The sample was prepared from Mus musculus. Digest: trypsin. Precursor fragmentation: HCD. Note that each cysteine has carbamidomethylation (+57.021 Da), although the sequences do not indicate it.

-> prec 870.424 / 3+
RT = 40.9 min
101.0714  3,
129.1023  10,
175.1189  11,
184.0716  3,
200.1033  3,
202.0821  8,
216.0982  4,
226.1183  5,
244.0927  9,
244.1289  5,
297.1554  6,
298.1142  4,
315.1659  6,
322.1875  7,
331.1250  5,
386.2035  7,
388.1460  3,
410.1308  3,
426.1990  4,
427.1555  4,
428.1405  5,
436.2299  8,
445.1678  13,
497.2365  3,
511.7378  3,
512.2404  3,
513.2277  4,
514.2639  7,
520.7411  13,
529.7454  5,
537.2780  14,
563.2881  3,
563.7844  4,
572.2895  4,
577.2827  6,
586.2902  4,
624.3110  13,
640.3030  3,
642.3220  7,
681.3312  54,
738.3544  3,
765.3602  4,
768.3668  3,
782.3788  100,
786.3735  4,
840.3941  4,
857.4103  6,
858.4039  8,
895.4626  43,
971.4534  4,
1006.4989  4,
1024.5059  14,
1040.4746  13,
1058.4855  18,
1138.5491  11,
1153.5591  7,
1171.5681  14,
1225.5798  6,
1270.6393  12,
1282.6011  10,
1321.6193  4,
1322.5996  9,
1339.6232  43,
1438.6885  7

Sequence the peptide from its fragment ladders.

The uncharged mass of the precursor at m/z 870.424 (3+) is 2608.250 Da.

y series from the C-terminal end, starting value H2O + H+ (19.018):
y1 175.1189: +156.1011 = R
y2 322.1875: +147.0686 = F
y3 436.2299: +114.0424 = N
y4 537.2780: +101.0481 = T
y5 624.3110: +87.0330 = S
y6 681.3312: +57.0202 = G
y7 782.3788: +101.0476 = T
y8 895.4626: +113.0838 = L/I
y9 1024.5059: +129.0433 = E
y10 1138.5491: +114.0432 = N
y11 1225.5798: +87.0307 = S
y12 1282.6011: +57.0213 = G
y13 1339.6232: +57.0221 = G
y14 1438.6885: +99.0653 = V
From the final y ion to the whole peptide (MH+): 1170.57 = unidentified residues

The b series goes from the N-terminus, and its starting value is a proton (1.007):
b2 244.1289: +243.1216 = a gap that fits D + K, or R + S (order open)
b3 315.1659: +71.0370 = A
b4 386.2035: +71.0376 = A
b5 514.2639: +128.0604 = Q
b ion 642.3220: +128.0581 = a gap that fits Q, or A + G (order open)
b ion 786.3735: +144.0515 = a gap that fits G + S (order open)
b ion 857.4103: +71.0368 = A
b ion 971.4534: +114.0431 = maybe N, or G + G
b ion 1058.4855: +87.0321 = S
b ion 1171.5681: +113.0826 = L/I
b ion 1270.6393: +99.0712 = V

From these steps alone: {243.1216}AAQ{128.0581}{144.0515}A{114.0431}SLVGGSNELTGSTNFR. Leu and Ile weigh the same, so both are written L.

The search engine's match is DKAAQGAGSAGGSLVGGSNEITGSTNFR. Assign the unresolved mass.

243.1216: DK, 243.122 by calculation
128.0581: GA, 128.059 by calculation
144.0515: GS, 144.053 by calculation
114.0431: GG, 114.043 by calculation
Total: 2608.248 Da calculated, 2608.250 Da from the precursor.

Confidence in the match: almost certain, 99%
Explained peaks: 101.07 (immonium Q), 175.12 (y1), 184.07 (internal SN-H2O), 200.10 (internal AQ), 202.08 (internal SN), 216.10 (internal TN), 226.12 (b2-H2O), 244.09 (internal NE), 244.13 (b2), 297.16 (b3-H2O), 315.17 (b3), 322.19 (y2), 331.13 (internal SNE), 386.20 (b4), 388.15 (internal GSNE), 436.23 (y3), 497.24 (b5-NH3), 514.26 (b5), 520.74 (b13-H2O(2+)), 529.75 (b13(2+)), 537.28 (y4), 577.28 (b14-H2O(2+)), 586.29 (b14(2+)), 624.31 (y5), 642.32 (b7), 681.33 (y6), 768.37 (b9-H2O), 782.38 (y7), 786.37 (b9), 857.41 (b10), 895.46 (y8), 971.45 (b12), 1006.50 (y9-H2O), 1024.51 (y9), 1040.47 (b13-H2O), 1058.49 (b13), 1138.55 (y10), 1153.56 (b14-H2O), 1171.57 (b14), 1225.58 (y11), 1270.64 (b15), 1282.60 (y12), 1321.62 (y13-H2O), 1322.60 (y13-NH3), 1339.62 (y13), 1438.69 (y14)